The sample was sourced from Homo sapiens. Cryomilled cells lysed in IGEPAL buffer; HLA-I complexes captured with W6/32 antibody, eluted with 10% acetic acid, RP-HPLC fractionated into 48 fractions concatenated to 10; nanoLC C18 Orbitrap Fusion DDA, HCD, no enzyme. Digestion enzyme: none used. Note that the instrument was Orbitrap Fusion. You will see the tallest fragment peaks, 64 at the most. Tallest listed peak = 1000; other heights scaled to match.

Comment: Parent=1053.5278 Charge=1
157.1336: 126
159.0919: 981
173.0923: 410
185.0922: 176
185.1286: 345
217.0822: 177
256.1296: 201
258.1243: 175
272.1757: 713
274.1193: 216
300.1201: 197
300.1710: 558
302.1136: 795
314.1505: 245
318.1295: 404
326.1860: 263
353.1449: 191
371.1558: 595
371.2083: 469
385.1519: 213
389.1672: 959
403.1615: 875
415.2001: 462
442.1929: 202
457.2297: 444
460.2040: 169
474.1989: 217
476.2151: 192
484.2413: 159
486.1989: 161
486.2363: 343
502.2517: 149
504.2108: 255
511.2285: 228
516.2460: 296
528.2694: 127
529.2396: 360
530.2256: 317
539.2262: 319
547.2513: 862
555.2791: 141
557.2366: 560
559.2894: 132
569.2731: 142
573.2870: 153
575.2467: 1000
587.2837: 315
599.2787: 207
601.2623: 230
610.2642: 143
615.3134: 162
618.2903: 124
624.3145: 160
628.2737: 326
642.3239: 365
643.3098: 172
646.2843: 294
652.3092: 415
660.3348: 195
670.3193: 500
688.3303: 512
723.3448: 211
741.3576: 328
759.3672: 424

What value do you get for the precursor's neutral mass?
M = (m/z − 1.00728) × 1 = 1052.521 Da.

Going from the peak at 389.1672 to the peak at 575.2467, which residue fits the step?
The spacing comes out at 186.0795. That corresponds to tryptophan (W), residue mass 186.0793.

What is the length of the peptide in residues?
9 residues in total.

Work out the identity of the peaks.
159.0919 is imm(W) | 173.0923 is b2 | 300.1201 is internal TTD-H2O | 318.1295 is internal TTD | 371.1558 is b4-H2O | 371.2083 is internal WIA | 385.1519 is internal TDW-H2O | 389.1672 is b4 | 403.1615 is internal TDW | 415.2001 is internal DWI | 486.2363 is internal DWIA | 504.2108 is internal TTDW | 516.2460 is internal TDWI | 547.2513 is a5 | 557.2366 is b5-H2O | 575.2467 is b5 | 660.3348 is a6 | 670.3193 is b6-H2O | 688.3303 is b6 | 741.3576 is b7-H2O | 759.3672 is b7

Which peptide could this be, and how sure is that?
ATTDWIAIY, probability 0.99

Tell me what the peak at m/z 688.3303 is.
m/z 688.3303 is assigned as b6, that is, the first 6 residues (ATTDWI), charge 1+.

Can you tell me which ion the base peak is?
m/z 575.2467, ion b5, the first 5 residues (ATTDW), charge 1+.

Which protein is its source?
cAMP-dependent protein kinase catalytic subunit alpha (PRKACA, P17612), residues 299 to 307; the same sequence is also encoded elsewhere (other genes: 1).